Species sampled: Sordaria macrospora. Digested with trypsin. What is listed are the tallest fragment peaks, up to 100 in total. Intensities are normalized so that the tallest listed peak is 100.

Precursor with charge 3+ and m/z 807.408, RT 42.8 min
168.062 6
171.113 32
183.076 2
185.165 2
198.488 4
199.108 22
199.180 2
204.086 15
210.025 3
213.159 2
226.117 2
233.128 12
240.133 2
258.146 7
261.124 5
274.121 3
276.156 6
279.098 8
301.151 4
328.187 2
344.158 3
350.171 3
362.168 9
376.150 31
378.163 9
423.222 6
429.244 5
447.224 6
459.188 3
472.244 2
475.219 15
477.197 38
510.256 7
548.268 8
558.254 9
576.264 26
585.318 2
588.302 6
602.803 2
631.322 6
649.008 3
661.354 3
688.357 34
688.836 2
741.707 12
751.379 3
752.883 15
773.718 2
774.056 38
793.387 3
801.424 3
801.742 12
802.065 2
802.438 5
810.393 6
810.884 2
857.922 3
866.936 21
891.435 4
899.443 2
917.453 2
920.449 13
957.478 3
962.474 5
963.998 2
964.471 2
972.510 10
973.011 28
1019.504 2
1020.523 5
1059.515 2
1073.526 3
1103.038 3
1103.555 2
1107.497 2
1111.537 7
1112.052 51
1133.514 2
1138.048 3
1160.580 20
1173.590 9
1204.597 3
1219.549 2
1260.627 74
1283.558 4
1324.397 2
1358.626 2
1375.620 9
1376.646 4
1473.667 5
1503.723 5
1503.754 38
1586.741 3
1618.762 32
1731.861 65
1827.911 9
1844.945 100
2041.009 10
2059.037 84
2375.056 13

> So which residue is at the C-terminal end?
Lysine (K)

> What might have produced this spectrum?
TPYDVIIDKDSPRPGQQSFEK, confident

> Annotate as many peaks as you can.
276.156 -> y(2), 423.222 -> y(3), 510.256 -> y(4), 920.449 -> y(8), 1173.590 -> y(10), 1260.627 -> y(11), 1503.754 -> y(13), 1618.762 -> y(14), 1731.861 -> y(15), 1844.945 -> y(16), 972.510 -> y(17)++, 2059.037 -> y(18), 1111.537 -> y(19)++, 773.718 -> y(20)+++, 199.108 -> b(2), 362.168 -> b(3), 477.197 -> b(4), 576.264 -> b(5), 802.438 -> b(7), 917.453 -> b(8), 1160.580 -> b(10), 258.146 -> y(2)-H2O, 1059.515 -> y(9)-NH3, 1358.626 -> y(12)-NH3, 857.922 -> y(15)-NH3++, 1827.911 -> y(16)-NH3, 963.998 -> y(17)-NH3++, 2041.009 -> y(18)-H2O, 1103.038 -> y(19)-NH3++, 344.158 -> b(3)-H2O, 459.188 -> b(4)-H2O, 558.254 -> b(5)-H2O, 899.443 -> b(8)-H2O, 171.113 -> a(2), 548.268 -> a(5), 801.742 -> parent-NH3+++, 185.165 -> int VI-CO, 213.159 -> int VI, 233.128 -> int PY-CO, 261.124 -> int PY, 279.098 -> int YD, 328.187 -> int DVI, 376.150 -> int PYD, 378.163 -> int YDV, 475.219 -> int PYDV, 588.302 -> int PYDVI